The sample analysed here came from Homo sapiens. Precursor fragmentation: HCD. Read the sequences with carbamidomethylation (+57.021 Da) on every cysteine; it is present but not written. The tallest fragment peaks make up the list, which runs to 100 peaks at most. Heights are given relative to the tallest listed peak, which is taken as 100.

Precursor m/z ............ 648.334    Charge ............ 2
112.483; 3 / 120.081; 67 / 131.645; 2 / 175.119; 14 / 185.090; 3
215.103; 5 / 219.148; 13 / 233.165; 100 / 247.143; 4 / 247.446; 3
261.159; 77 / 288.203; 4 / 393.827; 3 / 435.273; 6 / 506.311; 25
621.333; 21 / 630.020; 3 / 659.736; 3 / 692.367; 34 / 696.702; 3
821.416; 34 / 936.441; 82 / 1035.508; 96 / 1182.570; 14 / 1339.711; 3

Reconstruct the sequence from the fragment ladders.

From precursor m/z 648.334 and charge 2+, the neutral mass comes to 1294.653 Da.

y series, C-terminal end first, starting from the mass of water plus a proton (19.018):
y1 175.119: +156.101 = R
y2 288.203: +113.084 = L/I
y3 435.273: +147.070 = F
y4 506.311: +71.038 = A
y5 621.333: +115.022 = D
y6 692.367: +71.034 = A
y7 821.416: +129.049 = E
y8 936.441: +115.025 = D
y9 1035.508: +99.067 = V
y10 1182.570: +147.062 = F
Gap between the last y ion and the whole peptide (MH+): 113.09 = L/I

The peptide assignment is LFVDEADAFLR, for which the calculated mass is 1294.656 Da. Telling L from I takes more than these masses.

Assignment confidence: 99%
Assignments:
m/z 120.08: F immonium
m/z 175.12: y1
m/z 215.10: internal-VD
m/z 219.15: internal-FV-CO
m/z 233.17: a2
m/z 247.14: internal-FV
m/z 261.16: b2
m/z 288.20: y2
m/z 435.27: y3
m/z 506.31: y4
m/z 621.33: y5
m/z 692.37: y6
m/z 821.42: y7
m/z 936.44: y8
m/z 1035.51: y9
m/z 1182.57: y10